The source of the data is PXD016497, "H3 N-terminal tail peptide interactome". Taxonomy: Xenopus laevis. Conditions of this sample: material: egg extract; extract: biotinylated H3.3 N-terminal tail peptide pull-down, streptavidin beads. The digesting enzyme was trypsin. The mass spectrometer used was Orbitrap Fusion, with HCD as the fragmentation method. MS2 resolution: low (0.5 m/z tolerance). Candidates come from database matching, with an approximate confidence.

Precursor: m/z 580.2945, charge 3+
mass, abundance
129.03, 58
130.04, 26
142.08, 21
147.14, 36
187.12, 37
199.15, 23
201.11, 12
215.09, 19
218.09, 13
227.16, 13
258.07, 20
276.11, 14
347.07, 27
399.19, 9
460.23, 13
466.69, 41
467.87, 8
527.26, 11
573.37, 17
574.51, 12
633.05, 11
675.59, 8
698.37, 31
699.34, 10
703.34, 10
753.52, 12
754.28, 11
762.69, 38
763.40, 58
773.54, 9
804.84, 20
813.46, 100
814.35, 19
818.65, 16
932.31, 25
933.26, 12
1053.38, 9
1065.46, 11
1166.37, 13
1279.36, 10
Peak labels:
  147.14 y1
  276.11 y2
  347.07 y3
  460.23 y4
  573.37 y5
  633.05 y10^2+
  698.37 y11^2+
  762.69 y12^2+
  813.46 y13^2+
  215.09 b2
  1166.37 b9
  1279.36 b10
  129.03 y1-H2O
  258.07 y2-H2O
  187.12 a2
  804.84 y13-NH3^2+ or y13-H2O^2+
Peptide: LTEMRDQYELLAEK [0.99]
Calculated mass: 1737.8607 Da
Intensity explained: 54%
Cleavages seen: 9 of 13
Order taken from the database: R5-E9